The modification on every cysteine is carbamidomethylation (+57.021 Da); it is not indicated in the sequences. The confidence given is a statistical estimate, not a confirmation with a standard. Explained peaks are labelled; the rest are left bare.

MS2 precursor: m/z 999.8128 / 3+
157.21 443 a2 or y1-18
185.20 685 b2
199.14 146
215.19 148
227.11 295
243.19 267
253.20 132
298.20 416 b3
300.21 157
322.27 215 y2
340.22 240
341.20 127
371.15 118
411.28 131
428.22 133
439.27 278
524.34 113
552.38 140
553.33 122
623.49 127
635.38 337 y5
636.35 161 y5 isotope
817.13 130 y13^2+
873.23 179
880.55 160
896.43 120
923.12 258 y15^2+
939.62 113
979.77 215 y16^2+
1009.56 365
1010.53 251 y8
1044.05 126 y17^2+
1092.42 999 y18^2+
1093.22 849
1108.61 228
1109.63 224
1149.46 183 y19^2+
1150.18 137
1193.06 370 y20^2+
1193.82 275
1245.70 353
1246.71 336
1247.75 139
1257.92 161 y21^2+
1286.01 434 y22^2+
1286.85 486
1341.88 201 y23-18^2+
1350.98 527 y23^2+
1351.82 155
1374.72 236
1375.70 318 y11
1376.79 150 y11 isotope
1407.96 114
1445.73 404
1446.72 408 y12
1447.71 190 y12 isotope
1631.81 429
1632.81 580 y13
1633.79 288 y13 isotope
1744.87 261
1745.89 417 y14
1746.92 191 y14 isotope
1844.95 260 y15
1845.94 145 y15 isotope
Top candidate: ALLEGESNPEIVIWAEHVEN[+0.9840]MPSEFR, moderate
Neutral mass: 2996.417 Da

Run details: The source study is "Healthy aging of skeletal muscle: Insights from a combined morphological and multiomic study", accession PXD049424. organism=Homo sapiens. Recorded for this sample: material: skeletal muscle biopsy; clinical group: healthy (no neuromuscular disorder); extract: whole tissue protein lysate, tryptic digest. The sample was digested using trypsin. Tandem mass spectra were obtained on Orbitrap Fusion Lumos by means of HCD fragmentation. Expect fragment mass errors of up to 0.5 m/z.